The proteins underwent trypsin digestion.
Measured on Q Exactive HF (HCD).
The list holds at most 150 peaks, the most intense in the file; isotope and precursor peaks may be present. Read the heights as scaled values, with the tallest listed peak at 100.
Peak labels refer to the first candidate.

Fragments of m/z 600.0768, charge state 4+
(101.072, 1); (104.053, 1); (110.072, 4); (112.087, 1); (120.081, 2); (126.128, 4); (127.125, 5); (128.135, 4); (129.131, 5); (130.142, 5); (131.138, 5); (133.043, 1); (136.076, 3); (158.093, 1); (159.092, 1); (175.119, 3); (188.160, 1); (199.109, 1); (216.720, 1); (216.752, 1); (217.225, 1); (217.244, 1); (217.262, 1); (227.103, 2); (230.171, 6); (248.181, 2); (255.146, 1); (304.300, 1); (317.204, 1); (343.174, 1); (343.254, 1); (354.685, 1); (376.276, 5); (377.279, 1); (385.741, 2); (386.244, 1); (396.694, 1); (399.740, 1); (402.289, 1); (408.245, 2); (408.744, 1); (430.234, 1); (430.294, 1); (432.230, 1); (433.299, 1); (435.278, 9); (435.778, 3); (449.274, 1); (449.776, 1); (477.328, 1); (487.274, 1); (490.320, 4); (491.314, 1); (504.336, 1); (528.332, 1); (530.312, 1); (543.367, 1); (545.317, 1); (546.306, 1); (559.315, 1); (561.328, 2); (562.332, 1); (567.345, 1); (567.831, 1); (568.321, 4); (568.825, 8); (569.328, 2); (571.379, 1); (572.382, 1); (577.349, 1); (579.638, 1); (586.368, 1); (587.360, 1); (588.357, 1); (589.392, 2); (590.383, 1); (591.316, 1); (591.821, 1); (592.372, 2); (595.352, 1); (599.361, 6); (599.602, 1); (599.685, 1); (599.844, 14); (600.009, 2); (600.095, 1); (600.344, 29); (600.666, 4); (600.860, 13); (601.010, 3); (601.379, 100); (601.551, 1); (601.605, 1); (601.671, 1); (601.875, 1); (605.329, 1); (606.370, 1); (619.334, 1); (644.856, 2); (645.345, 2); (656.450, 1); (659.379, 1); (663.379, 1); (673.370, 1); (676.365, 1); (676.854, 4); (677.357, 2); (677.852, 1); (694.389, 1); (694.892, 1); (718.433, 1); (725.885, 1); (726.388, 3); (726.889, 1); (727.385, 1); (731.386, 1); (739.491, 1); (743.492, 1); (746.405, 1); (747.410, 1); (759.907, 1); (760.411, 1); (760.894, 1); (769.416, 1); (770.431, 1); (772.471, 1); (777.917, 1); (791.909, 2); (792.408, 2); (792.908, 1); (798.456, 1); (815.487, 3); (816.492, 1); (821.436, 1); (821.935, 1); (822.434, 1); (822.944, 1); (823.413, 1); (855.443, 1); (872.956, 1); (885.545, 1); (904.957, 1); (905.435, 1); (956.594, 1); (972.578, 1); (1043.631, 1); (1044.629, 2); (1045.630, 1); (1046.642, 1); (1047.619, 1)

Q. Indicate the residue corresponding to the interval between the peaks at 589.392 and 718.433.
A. The gap amounts to 129.041; the matching residue is glutamate (E) at residue mass 129.043.

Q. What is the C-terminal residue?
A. Lysine (K)

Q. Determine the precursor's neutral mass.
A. The m/z less the proton mass (1.00728), all multiplied by 4, is 2396.278 Da.

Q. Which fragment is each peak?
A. imm M 104.053, tag reporter 126.128, tag reporter 127.125, tag reporter 128.135, tag reporter 129.131, tag reporter 130.142, tag reporter 131.138, tag ion 230.171, b_1 317.204, y_1 376.276, y_1 13C 377.279, a_2 402.289, y_5++ 408.245, y_5++ 13C 408.744, y_2 490.320, internal-DGK[+229.1629] 530.312, b_3 561.328, b_3 13C 562.332, y_3-H2O 571.379, y_3 589.392, b_7++ 619.334, internal-DGK[+229.1629]D 645.345, b_8++ 676.854, b_8++ 13C 677.357, y_4 718.433, b_9++ 726.388, b_9++ 13C 726.889, b_9++ 13C2 727.385, b_10++ 791.909, b_10++ 13C 792.408, b_10++ 13C2 792.908, y_5-NH3 798.456, y_5 815.487, y_5 13C 816.492, b_12++ 904.957

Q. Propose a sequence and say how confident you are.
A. {"[+229.1629]-SIMM[+15.9949]DGK[+229.1629]DVMPEVNK[+229.1629]": "95%"}